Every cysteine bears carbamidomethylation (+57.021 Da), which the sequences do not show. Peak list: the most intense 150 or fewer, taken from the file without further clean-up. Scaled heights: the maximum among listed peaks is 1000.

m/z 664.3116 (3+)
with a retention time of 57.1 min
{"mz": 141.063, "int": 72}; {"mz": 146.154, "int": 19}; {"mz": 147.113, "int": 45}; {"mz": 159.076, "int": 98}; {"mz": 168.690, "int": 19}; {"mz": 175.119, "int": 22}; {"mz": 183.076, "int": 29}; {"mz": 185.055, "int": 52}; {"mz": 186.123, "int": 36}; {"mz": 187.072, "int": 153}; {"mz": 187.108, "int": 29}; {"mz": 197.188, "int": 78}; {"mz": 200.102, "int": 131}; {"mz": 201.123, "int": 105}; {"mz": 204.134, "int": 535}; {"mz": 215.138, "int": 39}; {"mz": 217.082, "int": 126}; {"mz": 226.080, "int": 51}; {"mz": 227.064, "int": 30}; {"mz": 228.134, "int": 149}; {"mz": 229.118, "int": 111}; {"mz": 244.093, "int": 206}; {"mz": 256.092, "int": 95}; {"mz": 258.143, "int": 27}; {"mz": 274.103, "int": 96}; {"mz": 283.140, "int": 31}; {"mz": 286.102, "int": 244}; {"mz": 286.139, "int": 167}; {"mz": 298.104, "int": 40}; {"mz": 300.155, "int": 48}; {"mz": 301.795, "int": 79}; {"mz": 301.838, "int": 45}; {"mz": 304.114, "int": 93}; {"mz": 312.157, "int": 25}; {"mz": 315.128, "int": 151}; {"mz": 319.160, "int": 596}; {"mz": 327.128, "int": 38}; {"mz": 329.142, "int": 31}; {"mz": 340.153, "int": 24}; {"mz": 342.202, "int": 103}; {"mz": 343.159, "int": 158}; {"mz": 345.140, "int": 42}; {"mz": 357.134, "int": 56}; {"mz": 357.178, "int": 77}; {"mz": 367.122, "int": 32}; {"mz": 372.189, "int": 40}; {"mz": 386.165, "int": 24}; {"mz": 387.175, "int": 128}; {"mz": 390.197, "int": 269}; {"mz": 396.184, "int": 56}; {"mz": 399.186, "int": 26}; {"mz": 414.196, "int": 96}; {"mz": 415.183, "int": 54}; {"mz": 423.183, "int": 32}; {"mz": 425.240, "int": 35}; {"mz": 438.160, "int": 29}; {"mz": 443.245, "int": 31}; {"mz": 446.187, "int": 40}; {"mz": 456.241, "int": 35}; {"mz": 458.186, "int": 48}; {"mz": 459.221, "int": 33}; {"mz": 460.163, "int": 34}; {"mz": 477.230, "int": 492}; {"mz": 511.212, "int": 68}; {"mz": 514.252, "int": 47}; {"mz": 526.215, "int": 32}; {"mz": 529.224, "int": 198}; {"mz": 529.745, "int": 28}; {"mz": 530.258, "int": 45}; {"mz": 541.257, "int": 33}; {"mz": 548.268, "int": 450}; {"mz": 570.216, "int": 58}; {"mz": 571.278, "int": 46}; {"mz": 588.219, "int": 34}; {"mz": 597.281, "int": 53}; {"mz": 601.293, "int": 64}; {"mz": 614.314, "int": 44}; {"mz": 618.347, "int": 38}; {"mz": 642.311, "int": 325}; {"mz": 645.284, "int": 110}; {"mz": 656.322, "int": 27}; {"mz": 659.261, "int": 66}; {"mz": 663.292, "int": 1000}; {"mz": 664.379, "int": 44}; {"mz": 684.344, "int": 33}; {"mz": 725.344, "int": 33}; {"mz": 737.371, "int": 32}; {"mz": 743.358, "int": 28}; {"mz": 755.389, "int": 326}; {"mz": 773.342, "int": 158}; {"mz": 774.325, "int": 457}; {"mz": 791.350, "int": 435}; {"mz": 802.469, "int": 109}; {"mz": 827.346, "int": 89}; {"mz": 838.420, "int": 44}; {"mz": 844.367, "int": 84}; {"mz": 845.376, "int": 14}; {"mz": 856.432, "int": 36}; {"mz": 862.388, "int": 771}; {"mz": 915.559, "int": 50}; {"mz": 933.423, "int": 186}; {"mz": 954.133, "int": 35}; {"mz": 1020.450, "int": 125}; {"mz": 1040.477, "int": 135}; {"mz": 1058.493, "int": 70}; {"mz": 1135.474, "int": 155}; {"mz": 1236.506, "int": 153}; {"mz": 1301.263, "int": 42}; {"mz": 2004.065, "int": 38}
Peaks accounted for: 147.113 is y1, 204.134 is y2, 319.160 is y3, 390.197 is y4, 477.230 is y5, 548.268 is y6, 791.350 is y8, 396.184 is y8^2+, 862.388 is y9, 933.423 is y10, 1020.450 is y11, 1135.474 is y12, 1236.506 is y13, 187.072 is b2, 286.139 is b3, 414.196 is b4, 529.224 is b5, 642.311 is b6, 755.389 is b7, 856.432 is b8, 1058.493 is b10, 186.123 is y2-18, 187.108 is y2-17, 372.189 is y4-18, 459.221 is y5-18, 530.258 is y6-18, 645.284 is y7-18, 773.342 is y8-18, 774.325 is y8-17, 387.175 is y8-18^2+, 844.367 is y9-18, 423.183 is y9-17^2+, 511.212 is b5-18, 737.371 is b7-18, 838.420 is b8-18, 1040.477 is b10-18, 159.076 is a2, 258.143 is a3, 614.314 is a6, 200.102 is internal AQ, 201.123 is internal DL-28, 215.138 is internal LT, 217.082 is internal TD, 228.134 is internal VQ, 229.118 is internal DL, 244.093 is internal QD, 256.092 is internal DSA-18, 274.103 is internal DSA, 286.102 is internal TDS-18, 304.114 is internal TDS, 315.128 is internal AQD, 342.202 is internal DLL, 343.159 is internal DVQ, 345.140 is internal DSAA, 357.178 is internal QDL, 386.165 is internal AAQD, 443.245 is internal DLLT, 456.241 is internal VQDL, 458.186 is internal DVQD, 845.376 is y9-18 isotope
Putative peptide: ADVQDLLTDSAAQDASAN(deam)GK (prob. 0.99)
Modifications: deamidation on N18 | Explained intensity: 75% | Bond coverage: 17 of 19 | From protein: HECT-type E3 ubiquitin transferase (SMACR_06263, A0A8S8ZDN5) | Organism: Sordaria macrospora

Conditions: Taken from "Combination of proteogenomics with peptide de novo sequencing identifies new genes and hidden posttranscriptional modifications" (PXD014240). Sample organism: Sordaria macrospora. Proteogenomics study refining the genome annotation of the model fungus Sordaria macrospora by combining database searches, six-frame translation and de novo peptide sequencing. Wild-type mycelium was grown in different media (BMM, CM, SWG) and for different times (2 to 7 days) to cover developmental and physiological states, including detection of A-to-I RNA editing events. Conditions of this sample: strain: R19027 (wild type); genotype: wild type; genome: PRJNA391581; material: mycelium; time: 7 days; medium: BMM liquid medium; method: trypsin digestion, pH 8. The enzyme used for digestion was trypsin.